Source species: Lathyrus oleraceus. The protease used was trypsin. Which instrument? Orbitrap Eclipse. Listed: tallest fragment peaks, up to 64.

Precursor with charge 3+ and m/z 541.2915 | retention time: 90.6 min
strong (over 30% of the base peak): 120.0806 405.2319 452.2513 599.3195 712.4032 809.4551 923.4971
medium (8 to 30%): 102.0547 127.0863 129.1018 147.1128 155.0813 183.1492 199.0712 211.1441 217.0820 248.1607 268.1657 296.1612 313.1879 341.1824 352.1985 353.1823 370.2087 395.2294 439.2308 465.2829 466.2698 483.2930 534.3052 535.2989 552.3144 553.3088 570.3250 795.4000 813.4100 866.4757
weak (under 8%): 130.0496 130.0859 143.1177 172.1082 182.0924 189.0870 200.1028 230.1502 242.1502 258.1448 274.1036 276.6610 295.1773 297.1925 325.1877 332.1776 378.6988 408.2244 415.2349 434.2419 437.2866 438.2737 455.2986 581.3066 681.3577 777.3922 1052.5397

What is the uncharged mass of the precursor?
1620.853 Da; that is (m/z − 1.00728) times 3.

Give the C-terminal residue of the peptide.
The residue is lysine (K).

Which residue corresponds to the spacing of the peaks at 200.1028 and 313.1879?
A gap of 113.0851 fits leucine or isoleucine (L/I), residue mass 113.0841.

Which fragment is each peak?
imm E	102.05
imm F	120.08
int GP-28	127.09
y1-18	129.10
y1-17	130.09
y1	147.11
int GP	155.08
a2	172.11
b2-18	182.09
int PL-28	183.15
int SE-28	189.09
int SE-18	199.07
b2	200.10
int PL	211.14
int SE	217.08
y2-18	230.15
int ALG	242.15
y2	248.16
int GLS	258.14
int GPL	268.17
int SEG	274.10
b3-18	295.18
b3-17	296.16
b3	313.19
int GGPL	325.19
b4-18	352.20
b4-17	353.18
b4	370.21
y3	395.23
y7(2+)	405.23
int GPLF	415.23
y4-18	434.24
y4	452.25
a5	455.30
b5-18	465.28
b5-17	466.27
b5	483.29
b6-18	552.31
b6	570.33
y5-18	581.31
y5	599.32
b7-18	681.36
y6	712.40
b9-18	795.40
y7	809.46
b9	813.41
y8	866.48
y9	923.50
y10	1052.54

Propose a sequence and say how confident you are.
QALGLSEGGPLFGFTK
Est. probability: 99%

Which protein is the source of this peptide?
Photosystem II 22 kDa protein, chloroplastic (KIW84_052636, A0A0N7BU01, Pisum sativum), residues 182 to 197.

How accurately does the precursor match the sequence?
Calc. m/z 541.2910, error +0.9 ppm.

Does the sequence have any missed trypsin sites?
It has none.

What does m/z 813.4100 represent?
The peak at m/z 813.4100 comes from b9, that is, the first 9 residues (QALGLSEGG), charge 1+.